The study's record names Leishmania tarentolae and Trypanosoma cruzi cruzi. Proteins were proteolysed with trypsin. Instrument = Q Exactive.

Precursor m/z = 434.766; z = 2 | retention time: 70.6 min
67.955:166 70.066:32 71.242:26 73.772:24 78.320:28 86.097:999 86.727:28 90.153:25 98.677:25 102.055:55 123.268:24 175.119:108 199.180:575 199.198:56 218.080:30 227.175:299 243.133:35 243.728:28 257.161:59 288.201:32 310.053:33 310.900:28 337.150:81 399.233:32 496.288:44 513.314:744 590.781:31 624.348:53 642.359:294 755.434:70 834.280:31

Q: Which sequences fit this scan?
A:
1. LLEPQLR: very strong

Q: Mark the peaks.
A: 70.066 [imm. P] | 86.097 [imm. L/I] | 102.055 [imm. E] | 175.119 [y1] | 199.180 [a2] | 227.175 [b2] | 243.133 [internal LE] | 257.161 [y4^2] | 288.201 [y2] | 399.233 [y3-17] | 496.288 [y4-17] | 513.314 [y4] | 624.348 [y5-18] | 642.359 [y5] | 755.434 [y6]

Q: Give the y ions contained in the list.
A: y1, y2, y4, y5 and y6.